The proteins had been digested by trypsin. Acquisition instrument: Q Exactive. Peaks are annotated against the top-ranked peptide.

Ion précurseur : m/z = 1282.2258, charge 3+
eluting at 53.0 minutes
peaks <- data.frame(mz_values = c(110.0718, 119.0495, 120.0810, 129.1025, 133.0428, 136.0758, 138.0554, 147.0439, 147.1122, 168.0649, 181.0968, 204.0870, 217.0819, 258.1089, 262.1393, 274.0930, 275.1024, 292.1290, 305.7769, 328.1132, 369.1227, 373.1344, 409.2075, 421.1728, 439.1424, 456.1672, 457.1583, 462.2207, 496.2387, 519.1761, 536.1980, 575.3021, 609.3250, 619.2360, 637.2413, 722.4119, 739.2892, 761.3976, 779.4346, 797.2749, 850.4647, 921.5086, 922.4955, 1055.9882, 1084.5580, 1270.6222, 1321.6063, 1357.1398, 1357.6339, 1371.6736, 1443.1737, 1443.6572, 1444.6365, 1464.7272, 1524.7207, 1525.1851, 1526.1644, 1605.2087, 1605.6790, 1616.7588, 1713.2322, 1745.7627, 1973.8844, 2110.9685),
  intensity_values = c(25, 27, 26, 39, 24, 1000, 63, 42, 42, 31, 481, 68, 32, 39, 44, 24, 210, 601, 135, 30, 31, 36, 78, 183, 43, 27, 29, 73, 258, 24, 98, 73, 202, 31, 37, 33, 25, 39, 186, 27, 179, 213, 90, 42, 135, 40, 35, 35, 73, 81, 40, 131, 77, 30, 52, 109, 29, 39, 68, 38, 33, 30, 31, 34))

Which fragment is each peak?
[(147.11, "y1 +K"), (262.14, "y2 +D"), (409.21, "y3 +F"), (496.24, "y4 +S"), (609.33, "y5 +L"), (722.41, "y6 +I"), (779.43, "y7 +G"), (850.46, "y8 +A"), (921.51, "y9 +A"), (1084.56, "y10 +Y"), (1270.62, "y11 +W"), (1371.67, "y12 +T"), (1321.61, "y24²⁺"), (1357.14, "y25²⁺ +A"), (1443.17, "y27²⁺ +GD"), (1524.72, "y28²⁺ +Y"), (292.13, "b2 +YQ"), (421.17, "b3 +E"), (536.20, "b4 +D"), (637.24, "b5 +T"), (797.27, "b6 +C[Carbamidomethyl]"), (129.10, "y1-H2O"), (275.10, "b2-NH3"), (519.18, "b4-NH3"), (619.24, "b5-H2O"), (217.08, "internal-DT"), (258.11, "internal-QE"), (373.13, "internal-QED"), (110.07, "H immonium"), (120.08, "F immonium"), (133.04, "C(cam) immonium"), (136.08, "Y immonium"), (1357.63, "y25²⁺ isotope")]

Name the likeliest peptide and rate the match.
* YQEDTC[Carbamidomethyl]YGDAGSAFAVHDLEEDTWYAAGILSFDK, 99%

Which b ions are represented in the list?
b2, b3, b4, b5 and b6.